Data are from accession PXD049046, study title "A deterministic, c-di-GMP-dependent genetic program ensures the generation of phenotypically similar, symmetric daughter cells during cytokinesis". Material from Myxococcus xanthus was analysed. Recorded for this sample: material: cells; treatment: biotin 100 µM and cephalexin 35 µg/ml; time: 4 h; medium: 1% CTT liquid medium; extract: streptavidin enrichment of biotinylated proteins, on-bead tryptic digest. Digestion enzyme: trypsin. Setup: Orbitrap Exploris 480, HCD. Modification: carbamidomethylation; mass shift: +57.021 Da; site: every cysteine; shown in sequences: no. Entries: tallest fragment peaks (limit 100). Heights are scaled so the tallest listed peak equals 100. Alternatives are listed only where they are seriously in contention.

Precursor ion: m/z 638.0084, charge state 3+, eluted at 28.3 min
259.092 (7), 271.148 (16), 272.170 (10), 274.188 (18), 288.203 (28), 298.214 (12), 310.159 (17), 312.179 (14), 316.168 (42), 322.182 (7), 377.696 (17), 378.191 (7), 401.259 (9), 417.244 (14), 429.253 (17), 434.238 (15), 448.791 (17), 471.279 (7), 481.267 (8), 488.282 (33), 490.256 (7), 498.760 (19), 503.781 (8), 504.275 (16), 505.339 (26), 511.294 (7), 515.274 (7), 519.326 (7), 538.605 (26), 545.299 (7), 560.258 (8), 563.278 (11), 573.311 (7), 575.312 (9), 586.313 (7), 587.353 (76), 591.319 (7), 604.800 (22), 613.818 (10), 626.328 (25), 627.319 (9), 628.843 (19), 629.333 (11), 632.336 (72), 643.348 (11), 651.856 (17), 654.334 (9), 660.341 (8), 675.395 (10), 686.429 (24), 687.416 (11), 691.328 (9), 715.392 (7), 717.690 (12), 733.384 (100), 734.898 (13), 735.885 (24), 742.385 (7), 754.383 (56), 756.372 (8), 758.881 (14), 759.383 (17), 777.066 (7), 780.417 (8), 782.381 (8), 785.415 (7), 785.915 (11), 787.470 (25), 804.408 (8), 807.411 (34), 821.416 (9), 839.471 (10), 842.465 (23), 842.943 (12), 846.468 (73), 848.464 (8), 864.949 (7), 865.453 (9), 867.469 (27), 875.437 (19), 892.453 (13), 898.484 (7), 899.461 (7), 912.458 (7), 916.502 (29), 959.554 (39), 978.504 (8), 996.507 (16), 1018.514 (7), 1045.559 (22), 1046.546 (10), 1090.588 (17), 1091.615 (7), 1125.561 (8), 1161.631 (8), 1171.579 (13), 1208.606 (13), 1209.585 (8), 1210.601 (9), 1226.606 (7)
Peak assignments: 377.70 b_7^2+; 417.24 y_3; 434.24 b_8^2+; 488.28 y_4; 498.76 b_9^2+; 511.29 b_5; 563.28 b_10^2+; 587.35 y_5; 604.80 b_11-H2O^2+; 626.33 b_6; 632.34 prec-NH3^3+; 654.33 b_12-H2O^2+; 686.43 y_6; 754.38 b_7; 787.47 y_7; 821.42 y_15-NH3^2+; 839.47 a_8; 867.47 b_8; 898.48 y_8-H2O; 916.50 y_8; 978.50 b_9-H2O; 996.51 b_9; 1045.56 y_9; 1125.56 b_10; 1208.61 b_11-H2O; 1209.59 b_11-NH3; 1226.61 b_11
Matches: {"RPVSADQLEETVVAIER": 0.99}
Calculated monoisotopic mass: 1911.0062 Da; Mass error: -1.5 ppm; Matched intensity: 36%; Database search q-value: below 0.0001; Protein match: Transcriptional repressor NrdR (nrdR, Q1D346); Protein's organism: Myxococcus xanthus; Residues the ladder does not order: R1-A5, I15-R17